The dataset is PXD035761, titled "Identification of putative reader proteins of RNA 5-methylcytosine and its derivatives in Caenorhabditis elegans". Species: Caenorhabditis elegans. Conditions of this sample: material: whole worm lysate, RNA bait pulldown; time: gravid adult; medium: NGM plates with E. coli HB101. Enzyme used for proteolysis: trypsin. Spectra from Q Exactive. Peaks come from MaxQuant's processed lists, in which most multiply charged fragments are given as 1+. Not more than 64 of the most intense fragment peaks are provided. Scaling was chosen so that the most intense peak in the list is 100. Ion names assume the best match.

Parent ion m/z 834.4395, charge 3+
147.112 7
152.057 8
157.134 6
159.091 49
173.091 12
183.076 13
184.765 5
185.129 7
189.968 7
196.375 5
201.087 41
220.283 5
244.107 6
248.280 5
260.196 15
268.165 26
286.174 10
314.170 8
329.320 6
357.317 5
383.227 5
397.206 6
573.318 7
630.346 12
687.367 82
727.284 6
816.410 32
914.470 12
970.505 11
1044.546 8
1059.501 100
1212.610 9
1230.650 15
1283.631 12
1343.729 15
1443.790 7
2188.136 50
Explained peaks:
147.112 y1 +K
260.196 y2 +L
573.318 y5 +PTD
630.346 y6 +G
687.367 y7 +G
816.410 y8 +E
1059.501 y10 +GW
970.505 y19(2+)
2188.136 y21 +TF
201.087 b2 +EA
314.170 b3 +L
1230.650 b12
1343.729 b13 +I
183.076 b2-H2O
397.206 b4-H2O
173.091 a2
286.174 a3
157.134 int(AL-CO)
185.129 int(AL)
244.107 int(GW)
159.091 W immonium
Putative IDs:
#1 EALTFIIRN(+0.98)GGGIVGWEGGPTDLK, 90%
Monoisotopic mass: 2500.2962 Da
Explained intensity: 79%
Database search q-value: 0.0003
Protein's organism: Caenorhabditis elegans